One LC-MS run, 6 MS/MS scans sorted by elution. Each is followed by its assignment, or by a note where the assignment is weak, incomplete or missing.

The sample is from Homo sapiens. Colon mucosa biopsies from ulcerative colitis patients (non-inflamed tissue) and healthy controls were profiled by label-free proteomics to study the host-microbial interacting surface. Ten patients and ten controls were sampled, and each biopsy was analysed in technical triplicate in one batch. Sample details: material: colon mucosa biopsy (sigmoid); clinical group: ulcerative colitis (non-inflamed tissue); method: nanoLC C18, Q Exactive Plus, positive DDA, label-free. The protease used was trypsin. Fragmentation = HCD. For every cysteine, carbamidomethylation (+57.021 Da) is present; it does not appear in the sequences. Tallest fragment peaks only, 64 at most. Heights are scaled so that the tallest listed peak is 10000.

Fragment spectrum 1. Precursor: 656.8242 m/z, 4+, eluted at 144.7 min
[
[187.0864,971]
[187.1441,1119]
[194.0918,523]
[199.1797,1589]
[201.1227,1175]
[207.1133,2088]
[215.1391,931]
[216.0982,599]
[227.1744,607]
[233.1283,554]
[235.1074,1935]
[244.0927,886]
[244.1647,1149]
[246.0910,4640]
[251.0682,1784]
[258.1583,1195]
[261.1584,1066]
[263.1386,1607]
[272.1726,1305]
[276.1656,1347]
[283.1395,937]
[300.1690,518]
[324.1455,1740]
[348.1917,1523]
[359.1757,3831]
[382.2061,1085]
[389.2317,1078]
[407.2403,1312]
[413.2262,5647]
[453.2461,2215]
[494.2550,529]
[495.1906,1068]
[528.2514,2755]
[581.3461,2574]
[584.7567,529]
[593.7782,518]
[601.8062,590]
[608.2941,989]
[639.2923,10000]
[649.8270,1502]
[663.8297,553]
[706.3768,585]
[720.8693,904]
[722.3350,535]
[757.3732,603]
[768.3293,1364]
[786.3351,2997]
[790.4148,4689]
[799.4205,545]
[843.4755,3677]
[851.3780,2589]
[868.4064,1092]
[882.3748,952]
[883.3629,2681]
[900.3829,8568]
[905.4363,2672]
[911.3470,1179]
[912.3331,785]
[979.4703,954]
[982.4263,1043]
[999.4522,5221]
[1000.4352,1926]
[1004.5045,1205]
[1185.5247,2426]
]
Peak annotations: y5-H2O at 639.2923; y7 at 900.3829; y3 at 413.2262; y8 at 999.4522; y6 at 786.3351; y4 at 528.2514; y7-NH3 at 883.3629; b7 at 851.3780; y9 at 1185.5247; y3^2+ at 207.1133; SF internal at 235.1074; WH internal at 324.1455; LI-CO internal at 199.1797; SFL internal at 348.1917; y6-H2O at 768.3293; y2 at 276.1656; IW-CO internal at 272.1726; y2-H2O at 258.1583; HNNE internal at 495.1906; FL internal at 261.1584; y8-NH3 at 982.4263; b5 at 608.2941; b8 at 979.4703; y7-H2O at 882.3748; NE internal at 244.0927; LI internal at 227.1744; NE-CO internal at 216.0982; b11^2+ at 663.8297; b6 at 722.3350; b4 at 494.2550; y9-NH3^2+ at 584.7567; IW internal at 300.1690
Match: GIWHNNEKSFLIWVNEEDHTR
Posterior probability: 0.99
Not ruled out: none

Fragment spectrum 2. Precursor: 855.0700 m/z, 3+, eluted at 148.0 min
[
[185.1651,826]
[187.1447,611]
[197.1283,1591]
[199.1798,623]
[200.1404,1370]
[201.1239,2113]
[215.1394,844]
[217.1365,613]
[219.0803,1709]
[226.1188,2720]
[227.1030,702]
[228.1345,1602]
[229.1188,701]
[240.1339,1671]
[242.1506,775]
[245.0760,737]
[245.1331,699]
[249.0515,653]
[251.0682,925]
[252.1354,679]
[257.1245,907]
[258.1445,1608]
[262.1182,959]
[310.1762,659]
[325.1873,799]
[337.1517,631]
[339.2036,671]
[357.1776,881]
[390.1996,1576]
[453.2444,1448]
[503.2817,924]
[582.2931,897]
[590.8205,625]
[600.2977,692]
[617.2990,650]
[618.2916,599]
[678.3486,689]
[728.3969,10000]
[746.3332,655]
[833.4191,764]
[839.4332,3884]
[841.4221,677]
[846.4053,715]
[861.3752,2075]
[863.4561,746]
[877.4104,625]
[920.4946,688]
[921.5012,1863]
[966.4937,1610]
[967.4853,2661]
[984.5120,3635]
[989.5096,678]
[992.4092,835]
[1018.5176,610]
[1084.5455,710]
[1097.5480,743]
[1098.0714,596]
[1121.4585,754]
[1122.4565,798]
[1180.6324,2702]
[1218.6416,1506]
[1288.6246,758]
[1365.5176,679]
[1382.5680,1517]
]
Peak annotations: y6 at 728.3969; y7-NH3 at 839.4332; y8 at 984.5120; QP internal at 226.1188; y10 at 1180.6324; y8-NH3 at 967.4853; LD-CO internal at 201.1239; b7 at 861.3752; a2 at 219.0803; y8-H2O at 966.4937; y2-H2O at 258.1445; VQ internal at 228.1345; PV internal at 197.1283; y3 at 390.1996; b11 at 1382.5680; PVQQ internal at 453.2444; VQ-CO internal at 200.1404; FN internal at 262.1182; y4 at 503.2817; QQ internal at 257.1245; PQLNE internal at 582.2931; LNE internal at 357.1776; b8 at 992.4092; PVQ internal at 325.1873; b9 iso1 at 1122.4565; QL internal at 242.1506; b9 at 1121.4585; DE internal at 245.0760; LD internal at 229.1188; PQL internal at 339.2036; b5 at 617.2990; y10^2+ at 590.8205
Match: DMEKLDEMEFNPVQQPQLNEK via the M+1 peak
Posterior probability: 0.90
Not ruled out: none

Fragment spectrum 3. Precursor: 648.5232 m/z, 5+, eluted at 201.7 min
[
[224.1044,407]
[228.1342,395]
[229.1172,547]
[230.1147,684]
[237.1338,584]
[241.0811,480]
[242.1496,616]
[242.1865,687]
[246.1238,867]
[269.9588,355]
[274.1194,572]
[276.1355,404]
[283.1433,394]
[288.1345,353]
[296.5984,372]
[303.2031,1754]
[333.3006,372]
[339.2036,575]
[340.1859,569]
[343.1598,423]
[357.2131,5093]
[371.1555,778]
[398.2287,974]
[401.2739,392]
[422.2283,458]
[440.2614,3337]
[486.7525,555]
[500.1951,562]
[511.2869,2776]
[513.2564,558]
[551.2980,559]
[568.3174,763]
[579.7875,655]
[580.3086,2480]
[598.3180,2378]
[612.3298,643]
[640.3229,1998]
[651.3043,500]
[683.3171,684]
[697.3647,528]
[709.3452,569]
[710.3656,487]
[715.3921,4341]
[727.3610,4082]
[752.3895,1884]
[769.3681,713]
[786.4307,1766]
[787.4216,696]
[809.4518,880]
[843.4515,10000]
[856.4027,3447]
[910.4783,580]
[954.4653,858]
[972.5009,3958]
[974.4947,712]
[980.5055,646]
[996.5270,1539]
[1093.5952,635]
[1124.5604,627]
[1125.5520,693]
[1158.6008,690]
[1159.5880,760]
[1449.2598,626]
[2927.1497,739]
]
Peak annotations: y8 at 843.4515; b3 at 357.2131; y6 at 715.3921; b7 at 727.3610; y9 at 972.5009; b8 at 856.4027; y4 at 440.2614; b5 at 511.2869; b6-H2O at 580.3086; b6 at 598.3180; y7 at 786.4307; y3 at 303.2031; SW-CO internal at 246.1238; y9-H2O at 954.4653; PGSE internal at 371.1555; y5 at 568.3174; y13-H2O^2+ at 769.3681; b19-NH3^2+ at 1125.5520; b2 at 242.1865; TQ internal at 230.1147; y10^2+ at 579.7875; HV internal at 237.1338; b3-H2O at 339.2036; SW internal at 274.1194; b3-NH3 at 340.1859; b7-H2O at 709.3452; PGSEE internal at 500.1951; y5-NH3 at 551.2980; y9^2+ at 486.7525; LD internal at 229.1172; y8^2+ at 422.2283; FQ internal at 276.1355
Match: KLDPGSEETQTLVREYFSWEGAFQHVGK
Posterior probability: 0.99
Not ruled out: none

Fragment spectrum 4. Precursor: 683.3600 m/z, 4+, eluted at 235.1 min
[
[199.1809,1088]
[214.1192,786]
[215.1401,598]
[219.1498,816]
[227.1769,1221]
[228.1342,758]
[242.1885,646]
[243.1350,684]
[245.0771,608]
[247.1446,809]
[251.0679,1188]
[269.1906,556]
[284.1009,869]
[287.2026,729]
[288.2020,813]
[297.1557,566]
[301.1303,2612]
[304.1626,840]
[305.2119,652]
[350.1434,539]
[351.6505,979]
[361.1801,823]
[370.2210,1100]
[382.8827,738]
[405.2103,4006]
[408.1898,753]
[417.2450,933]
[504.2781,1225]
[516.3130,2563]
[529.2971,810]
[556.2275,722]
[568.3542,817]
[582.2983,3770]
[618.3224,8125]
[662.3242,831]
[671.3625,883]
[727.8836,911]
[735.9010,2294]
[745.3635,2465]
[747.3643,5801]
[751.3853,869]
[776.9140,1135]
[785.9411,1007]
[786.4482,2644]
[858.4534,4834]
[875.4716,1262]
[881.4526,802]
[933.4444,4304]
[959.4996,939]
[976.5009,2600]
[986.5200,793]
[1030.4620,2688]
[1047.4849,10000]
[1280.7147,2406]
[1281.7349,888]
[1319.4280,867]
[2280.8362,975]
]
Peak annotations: y8 at 1047.4849; y5 at 618.3224; y6 at 747.3643; b7 at 858.4534; y7 at 933.4444; y3 at 405.2103; b5 at 582.2983; y8-NH3 at 1030.4620; WN internal at 301.1303; b6 at 745.3635; b12^2+ at 735.9010; y4 at 504.2781; b13-NH3^2+ at 776.9140; b3 at 370.2210; y2 at 304.1626; b9^2+ at 529.2971; b2 at 214.1192; IN internal at 228.1342; LK internal at 242.1885
Match: NVRPDYLKAIWNVINWENVTER via the M+1 peak
Posterior probability: 0.90
Not ruled out: none

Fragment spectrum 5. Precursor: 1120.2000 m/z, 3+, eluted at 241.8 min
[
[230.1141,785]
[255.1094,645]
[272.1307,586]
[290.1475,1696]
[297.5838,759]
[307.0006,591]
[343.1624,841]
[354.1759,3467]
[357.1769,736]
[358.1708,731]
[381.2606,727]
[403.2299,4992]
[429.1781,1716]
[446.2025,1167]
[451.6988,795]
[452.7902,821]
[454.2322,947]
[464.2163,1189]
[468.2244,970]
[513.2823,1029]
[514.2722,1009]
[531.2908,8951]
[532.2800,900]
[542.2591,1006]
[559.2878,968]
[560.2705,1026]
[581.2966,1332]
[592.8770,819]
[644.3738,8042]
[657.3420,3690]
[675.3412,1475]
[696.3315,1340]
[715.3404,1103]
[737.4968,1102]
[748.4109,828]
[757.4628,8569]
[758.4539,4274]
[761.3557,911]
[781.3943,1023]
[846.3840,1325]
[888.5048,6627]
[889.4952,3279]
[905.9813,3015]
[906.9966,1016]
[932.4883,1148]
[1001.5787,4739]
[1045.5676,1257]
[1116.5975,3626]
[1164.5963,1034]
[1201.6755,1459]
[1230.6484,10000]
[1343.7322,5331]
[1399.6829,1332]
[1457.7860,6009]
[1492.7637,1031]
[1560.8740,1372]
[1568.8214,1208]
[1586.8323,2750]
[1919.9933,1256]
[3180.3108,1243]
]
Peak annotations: y10 at 1230.6484; y4 at 531.2908; y6 at 757.4628; y5 at 644.3738; y7 at 888.5048; y12 at 1457.7860; y11 at 1343.7322; y3 at 403.2299; y8 at 1001.5787; y9 at 1116.5975; PQQ internal at 354.1759; y15^2+ at 905.9813; y2 at 290.1475; y13-NH3 at 1568.8214; b4 at 464.2163; b4-H2O at 446.2025; y4-H2O at 513.2823; b5-NH3 at 560.2705; y4-NH3 at 514.2722; PQQN internal at 468.2244; b5-H2O at 559.2878; LND internal at 343.1624; b2 at 230.1141; QLD internal at 357.1769; y2-H2O at 272.1307
Match: QTFSISSMSENGYDPQQNLNDLMLLQLDR via the M+1 peak
Posterior probability: 0.85
Not ruled out: QTFSISSMSEN[Deamidated]GYDPQQNLNDLMLLQLDR [0.05]

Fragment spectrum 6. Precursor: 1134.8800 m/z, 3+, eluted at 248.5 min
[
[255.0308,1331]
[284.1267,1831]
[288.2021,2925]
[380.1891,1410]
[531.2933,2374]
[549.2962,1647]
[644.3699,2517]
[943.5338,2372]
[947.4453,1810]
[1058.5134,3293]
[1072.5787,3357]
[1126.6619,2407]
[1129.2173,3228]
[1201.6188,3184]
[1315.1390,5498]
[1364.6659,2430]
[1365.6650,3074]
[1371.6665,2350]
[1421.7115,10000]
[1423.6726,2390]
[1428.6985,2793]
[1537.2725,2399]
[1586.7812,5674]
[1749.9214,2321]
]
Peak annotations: y11 at 1421.7115; y8 at 1072.5787; y9 at 1201.6188; y10 iso1 at 1365.6650; y2 at 288.2021; y23^2+ at 1428.6985; y5 at 644.3699; y10 at 1364.6659; y4 at 531.2933; y7 at 943.5338; y22^2+ at 1371.6665
Match: MVSDINNGWQHLEQAEKGYEEWLLNEIR via the M+1 peak
Posterior probability: 0.80
Not ruled out: none